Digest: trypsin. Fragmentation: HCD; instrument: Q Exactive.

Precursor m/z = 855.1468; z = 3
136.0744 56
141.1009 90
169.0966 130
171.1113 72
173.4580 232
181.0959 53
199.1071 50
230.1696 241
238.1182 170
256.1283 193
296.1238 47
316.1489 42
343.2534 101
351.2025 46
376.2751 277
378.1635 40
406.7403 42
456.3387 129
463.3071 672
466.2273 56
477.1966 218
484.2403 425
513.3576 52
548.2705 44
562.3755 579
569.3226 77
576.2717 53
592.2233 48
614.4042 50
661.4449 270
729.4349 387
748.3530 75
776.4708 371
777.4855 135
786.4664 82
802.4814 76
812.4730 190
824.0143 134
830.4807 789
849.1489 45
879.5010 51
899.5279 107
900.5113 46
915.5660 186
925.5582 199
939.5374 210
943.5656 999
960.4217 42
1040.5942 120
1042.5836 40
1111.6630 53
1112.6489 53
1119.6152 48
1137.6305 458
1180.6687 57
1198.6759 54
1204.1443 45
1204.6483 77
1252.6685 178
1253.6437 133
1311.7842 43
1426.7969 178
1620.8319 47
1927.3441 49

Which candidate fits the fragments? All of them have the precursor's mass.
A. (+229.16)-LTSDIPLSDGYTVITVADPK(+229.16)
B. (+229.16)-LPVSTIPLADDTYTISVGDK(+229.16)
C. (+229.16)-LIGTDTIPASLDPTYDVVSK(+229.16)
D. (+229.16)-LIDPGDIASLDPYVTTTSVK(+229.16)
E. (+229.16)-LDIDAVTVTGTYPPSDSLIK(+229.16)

Answer: C ((+229.16)-LIGTDTIPASLDPTYDVVSK(+229.16)).

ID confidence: confident, 99%
Ion assignments:
  943.5656 b(7)
  830.4807 b(6)
  463.3071 y(2)
  562.3755 y(3)
  1137.6305 y(8)
  484.2403 internal PASLD
  729.4349 b(5)
  776.4708 y(5)
  376.2751 y(1)
  661.4449 y(4)
  230.1696 whole tag
  477.1966 internal DPTY
  939.5374 y(6)
  925.5582 b(7)-18
  256.1283 internal PAS
  812.4730 b(6)-18
  915.5660 a(7)
  1426.7969 b(12)
  1252.6685 y(9)
  238.1182 internal PAS-18
  169.0966 internal PA
  456.3387 b(2)
  343.2534 b(1)
  141.1009 internal PA-28
  569.3226 y(8)(2+)
  802.4814 a(6)
  171.1113 internal IG
  1180.6687 b(10)-18
  136.0744 imm Y
  1198.6759 b(10)
  181.0959 internal PT-18
  1111.6630 b(9)
  513.3576 b(3)
  199.1071 internal PT
  614.4042 b(4)
  1119.6152 y(8)-18
  849.1489 prec-18(3+)
  1311.7842 b(11)
  316.1489 internal SLD
  378.1635 internal YDV